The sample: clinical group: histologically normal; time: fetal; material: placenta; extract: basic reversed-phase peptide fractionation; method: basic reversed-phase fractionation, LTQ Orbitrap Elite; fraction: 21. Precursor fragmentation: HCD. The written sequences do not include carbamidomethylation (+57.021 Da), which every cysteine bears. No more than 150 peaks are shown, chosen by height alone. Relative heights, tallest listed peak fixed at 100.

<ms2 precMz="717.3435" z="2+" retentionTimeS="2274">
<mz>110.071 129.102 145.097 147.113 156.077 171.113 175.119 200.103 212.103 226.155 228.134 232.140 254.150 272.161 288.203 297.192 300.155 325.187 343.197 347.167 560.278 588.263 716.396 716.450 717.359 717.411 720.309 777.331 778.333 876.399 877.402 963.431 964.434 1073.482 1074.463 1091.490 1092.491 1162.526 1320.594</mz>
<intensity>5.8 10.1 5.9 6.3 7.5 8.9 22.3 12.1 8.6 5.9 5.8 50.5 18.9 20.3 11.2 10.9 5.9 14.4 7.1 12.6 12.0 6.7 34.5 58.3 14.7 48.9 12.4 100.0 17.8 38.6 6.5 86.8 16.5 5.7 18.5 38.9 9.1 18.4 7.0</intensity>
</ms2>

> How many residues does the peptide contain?
A total of 14 residues.

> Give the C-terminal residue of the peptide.
Arginine, written R.

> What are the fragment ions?
175.119 y1 +R, 232.140 y2 +G, 347.167 y3 +D, 560.278 y5 +NV, 720.309 y6 +C, 777.331 y7 +G, 876.399 y8 +V, 963.431 y9 +S, 1091.490 y10 +Q, 1162.526 y11 +A, 1320.594 y13 +GT, 171.113 b2 +LG, 272.161 b3 +T, 343.197 b4 +A, 1073.482 y10-H2O, 1074.463 y10-NH3, 254.150 b3-H2O, 325.187 b4-H2O, 200.103 int. AQ, 778.333 y7 isotope, 877.402 y8 isotope, 964.434 y9 isotope, 1092.491 y10 isotope

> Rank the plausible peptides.
  LGTAQSVGCNVDGR (0.99)

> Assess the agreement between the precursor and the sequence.
Computed m/z 717.3437, giving -0.3 ppm error.

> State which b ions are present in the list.
b2, b3 and b4.

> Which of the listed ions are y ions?
y1, y2, y3, y5, y6, y7, y8, y9, y10, y11 and y13.